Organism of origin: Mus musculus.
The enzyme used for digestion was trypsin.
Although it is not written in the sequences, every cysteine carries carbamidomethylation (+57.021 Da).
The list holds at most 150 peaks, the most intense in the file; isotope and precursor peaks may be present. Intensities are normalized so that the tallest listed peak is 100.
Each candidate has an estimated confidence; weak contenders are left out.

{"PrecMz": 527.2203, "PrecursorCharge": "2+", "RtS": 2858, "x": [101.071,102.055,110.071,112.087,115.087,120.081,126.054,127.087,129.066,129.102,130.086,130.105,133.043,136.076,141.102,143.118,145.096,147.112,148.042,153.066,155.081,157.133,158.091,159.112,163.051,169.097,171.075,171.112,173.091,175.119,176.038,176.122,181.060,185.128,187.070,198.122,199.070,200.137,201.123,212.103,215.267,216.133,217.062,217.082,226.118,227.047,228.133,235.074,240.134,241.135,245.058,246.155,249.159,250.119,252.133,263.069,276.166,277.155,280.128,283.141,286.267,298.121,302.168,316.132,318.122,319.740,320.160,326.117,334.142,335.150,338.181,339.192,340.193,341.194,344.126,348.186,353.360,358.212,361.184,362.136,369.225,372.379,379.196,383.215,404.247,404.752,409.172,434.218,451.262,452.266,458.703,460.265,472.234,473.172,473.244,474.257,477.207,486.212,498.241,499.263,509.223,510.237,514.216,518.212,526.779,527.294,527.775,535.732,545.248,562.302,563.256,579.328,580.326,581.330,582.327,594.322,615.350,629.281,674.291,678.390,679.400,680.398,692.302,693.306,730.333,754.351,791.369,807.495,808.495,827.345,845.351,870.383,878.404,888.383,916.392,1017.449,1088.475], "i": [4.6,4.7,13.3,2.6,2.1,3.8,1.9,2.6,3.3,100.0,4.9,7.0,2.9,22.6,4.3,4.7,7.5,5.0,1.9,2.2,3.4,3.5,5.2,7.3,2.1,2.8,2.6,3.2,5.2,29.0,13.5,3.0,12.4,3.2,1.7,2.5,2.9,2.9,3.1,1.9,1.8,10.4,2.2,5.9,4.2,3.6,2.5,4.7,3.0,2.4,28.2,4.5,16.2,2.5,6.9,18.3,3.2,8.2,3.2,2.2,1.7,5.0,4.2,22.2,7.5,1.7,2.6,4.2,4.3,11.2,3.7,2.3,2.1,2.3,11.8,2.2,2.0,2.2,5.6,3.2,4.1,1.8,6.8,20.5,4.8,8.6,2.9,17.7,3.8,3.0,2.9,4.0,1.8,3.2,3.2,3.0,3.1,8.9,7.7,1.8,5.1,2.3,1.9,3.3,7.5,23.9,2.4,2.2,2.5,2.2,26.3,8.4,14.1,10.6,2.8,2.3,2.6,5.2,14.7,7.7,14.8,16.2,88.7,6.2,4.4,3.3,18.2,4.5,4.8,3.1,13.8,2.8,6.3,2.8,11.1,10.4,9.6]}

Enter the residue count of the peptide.
Residues: 8.

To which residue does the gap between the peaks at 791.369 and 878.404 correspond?
The difference is 87.035, which corresponds to serine (S), residue mass 87.032.

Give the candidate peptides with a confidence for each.
[Formyl]-M[Oxidation]SVEEVCR (prob. 0.90)

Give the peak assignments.
102.055 (immonium E) | 112.087 (immonium R-NH3) | 133.043 (immonium C(cam)) | 148.042 (a1) | 158.091 (y1-NH3) | 175.119 (y1) | 176.038 (b1) | 176.122 (y1 13C) | 199.070 (b2-CH4SO) | 235.074 (a2) | 245.058 (b2-H2O) | 263.069 (b2) | 318.122 (y2-NH3) | 334.142 (a3) | 335.150 (y2) | 344.126 (b3-H2O) | 362.136 (b3) | 434.218 (y3) | 473.172 (b4-H2O) | 518.212 (prec-H2O^2) | 545.248 (y4-H2O) | 563.256 (y4) | 674.291 (y5-H2O) | 692.302 (y5) | 693.306 (y5 13C) | 791.369 (y6) | 878.404 (y7)